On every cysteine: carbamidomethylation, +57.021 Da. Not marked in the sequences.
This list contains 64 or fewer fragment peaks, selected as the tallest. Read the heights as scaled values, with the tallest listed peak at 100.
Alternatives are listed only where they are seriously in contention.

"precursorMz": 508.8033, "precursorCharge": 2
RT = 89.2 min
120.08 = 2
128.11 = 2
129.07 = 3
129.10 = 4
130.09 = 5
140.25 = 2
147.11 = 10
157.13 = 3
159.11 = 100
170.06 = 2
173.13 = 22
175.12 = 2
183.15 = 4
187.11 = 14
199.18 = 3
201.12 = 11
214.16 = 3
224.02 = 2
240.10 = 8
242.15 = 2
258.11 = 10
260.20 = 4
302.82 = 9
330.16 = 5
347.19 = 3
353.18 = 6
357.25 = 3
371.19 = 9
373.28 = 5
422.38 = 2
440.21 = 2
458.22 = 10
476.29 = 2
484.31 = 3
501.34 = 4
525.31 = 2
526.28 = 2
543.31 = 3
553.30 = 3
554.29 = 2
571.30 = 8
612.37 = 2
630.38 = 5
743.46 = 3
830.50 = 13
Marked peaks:
147.11 y1 +K
260.20 y2 +I
373.28 y3 +L
501.34 y4 +Q
630.38 y5 +E
743.46 y6 +L
830.50 y7 +S
187.11 b2 +SV
129.10 y1-18
130.09 y1-17
484.31 y4-17
612.37 y5-18
159.11 a2
173.13 int. SL-28
201.12 int. SL
214.16 int. QL-28
240.10 int. EQ-18
242.15 int. QL
258.11 int. EQ
330.16 int. SLE
353.18 int. LEQ-18
371.19 int. LEQ
458.22 int. SLEQ
Best hit: SVSLEQLIK
Reliability: 99%
Other candidates: -
PTMs: none
Calculated mass: 1015.5914 Da
Share of listed intensity explained: 80%
Bonds covered: 7 of 8
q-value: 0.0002
Organism: Proteus mirabilis
Observed mass: 1015.592 Da

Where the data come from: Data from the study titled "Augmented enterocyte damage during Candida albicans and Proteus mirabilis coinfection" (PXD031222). Species in the dataset: Candida albicans and Proteus mirabilis HI4320. The study asks why coinfection of enterocytes with Candida albicans and Proteus mirabilis causes more host cell damage than either microbe alone. For proteomics, P. mirabilis was grown in plain cell culture medium (KBM) or in Candida-conditioned KBM (CCM) for 5 h. Bacterial pellets (proteome) and supernatants (secretome) were analysed to compare hemolysin HpmA abundance. Sample conditions: strain: HI4320; medium: KBM cell culture medium; treatment: none (unconditioned medium); time: 5 h. Digested with trypsin. The data come from Q Exactive HF.